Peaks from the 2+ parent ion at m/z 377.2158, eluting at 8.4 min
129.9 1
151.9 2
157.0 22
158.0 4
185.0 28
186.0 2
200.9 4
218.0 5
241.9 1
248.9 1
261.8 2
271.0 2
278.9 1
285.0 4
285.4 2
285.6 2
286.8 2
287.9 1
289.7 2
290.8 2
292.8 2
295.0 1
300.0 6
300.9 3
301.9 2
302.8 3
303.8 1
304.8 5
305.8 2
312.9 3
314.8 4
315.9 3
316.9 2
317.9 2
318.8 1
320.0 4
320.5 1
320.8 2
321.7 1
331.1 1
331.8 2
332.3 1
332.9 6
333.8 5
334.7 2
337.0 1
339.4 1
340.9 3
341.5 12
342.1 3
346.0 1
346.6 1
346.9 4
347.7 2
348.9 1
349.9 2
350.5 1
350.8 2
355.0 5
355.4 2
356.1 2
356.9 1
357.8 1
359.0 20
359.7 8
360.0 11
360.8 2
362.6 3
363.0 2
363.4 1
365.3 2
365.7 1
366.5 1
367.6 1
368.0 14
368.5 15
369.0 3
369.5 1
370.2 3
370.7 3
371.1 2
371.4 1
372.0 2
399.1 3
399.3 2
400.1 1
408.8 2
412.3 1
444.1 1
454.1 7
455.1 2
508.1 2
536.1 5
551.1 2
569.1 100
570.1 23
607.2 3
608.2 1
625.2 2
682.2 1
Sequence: AIHDLGK
Match confidence: 45%
Alternative assignments: LADLHGK, 10%; something else, 45%
The evidence is split between these peptides.
Fragment annotation for the leading candidate:
157.0,a2
185.0,b2
341.5,y6²⁺
368.5,prec-H2O²⁺
569.1,y5
570.1,y5 M+1

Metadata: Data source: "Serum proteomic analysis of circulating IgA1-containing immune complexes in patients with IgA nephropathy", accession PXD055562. This one is from Homo sapiens. The digest was prepared with trypsin. Acquisition: CID on LTQ Orbitrap Velos. Fragments were measured at unit resolution, so match them within 0.5 m/z.